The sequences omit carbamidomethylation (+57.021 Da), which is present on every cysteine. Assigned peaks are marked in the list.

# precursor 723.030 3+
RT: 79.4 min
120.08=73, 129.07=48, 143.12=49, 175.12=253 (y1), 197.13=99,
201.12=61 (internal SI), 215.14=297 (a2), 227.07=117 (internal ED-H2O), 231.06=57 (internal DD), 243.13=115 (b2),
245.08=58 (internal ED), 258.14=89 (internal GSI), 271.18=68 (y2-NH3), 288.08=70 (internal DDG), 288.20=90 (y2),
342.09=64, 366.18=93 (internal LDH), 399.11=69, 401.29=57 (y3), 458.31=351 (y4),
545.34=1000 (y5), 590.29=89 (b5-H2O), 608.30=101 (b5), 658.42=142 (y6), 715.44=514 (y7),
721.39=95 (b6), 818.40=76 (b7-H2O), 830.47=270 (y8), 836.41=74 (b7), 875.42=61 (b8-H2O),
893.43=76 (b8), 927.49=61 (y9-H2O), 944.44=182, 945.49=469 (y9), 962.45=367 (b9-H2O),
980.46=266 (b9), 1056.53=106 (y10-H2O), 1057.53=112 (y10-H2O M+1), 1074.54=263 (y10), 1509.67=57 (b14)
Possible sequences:
  EILDHLDGSIEDDGLSGLLR: 0.99
Modified residues: none; Elemental formula: C92H151N25O35; Calculated mass: 2166.0804 Da; Backbone bonds with an ion: 16 of 19; Species: Mus musculus; Stretches of unproven order: E1-I2, L3-H5

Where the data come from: Sample species: Mus musculus. Experimental condition: material: male germ cells; fraction: fraction 1. Protein cleavage by trypsin. Instrument = Q Exactive HF; fragmentation = HCD.